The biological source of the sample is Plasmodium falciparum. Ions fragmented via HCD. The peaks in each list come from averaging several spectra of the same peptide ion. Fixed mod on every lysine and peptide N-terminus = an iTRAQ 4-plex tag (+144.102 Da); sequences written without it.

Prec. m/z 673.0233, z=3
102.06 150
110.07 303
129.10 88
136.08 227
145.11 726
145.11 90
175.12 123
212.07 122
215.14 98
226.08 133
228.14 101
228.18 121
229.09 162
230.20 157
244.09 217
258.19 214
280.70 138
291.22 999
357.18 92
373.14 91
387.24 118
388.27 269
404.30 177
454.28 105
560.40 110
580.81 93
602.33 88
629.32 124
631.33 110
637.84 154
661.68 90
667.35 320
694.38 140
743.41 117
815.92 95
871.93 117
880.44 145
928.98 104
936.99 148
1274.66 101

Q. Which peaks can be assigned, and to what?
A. 102.06 is imm(E) | 145.11 is intact tag | 226.08 is EN-H2O internal | 228.14 is LN internal | 229.09 is NN internal | 230.20 is a1 | 244.09 is EN internal | 258.19 is b1 | 280.70 is y3^2+ | 291.22 is y1 | 357.18 is NEL internal | 373.14 is ENE internal | 387.24 is b2 | 560.40 is y3 | 580.81 is y8^2+ | 629.32 is y9-NH3^2+ | 637.84 is y9^2+ | 667.35 is precursor-NH3^3+ | 694.38 is y10^2+ | 743.41 is b5 | 815.92 is y12^2+ | 871.93 is y13-NH3^2+ | 880.44 is y13^2+ | 1274.66 is y9

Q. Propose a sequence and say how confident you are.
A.
* IENELNNNNEELRK, 99%

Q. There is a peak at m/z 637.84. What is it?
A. The ion y9^2+ accounts for m/z 637.84: the last 9 residues (NNNNEELRK), charge 2+.

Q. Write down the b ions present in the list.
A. b1, b2 and b5.

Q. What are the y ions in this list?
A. y1, y3, y8, y9, y10, y12 and y13.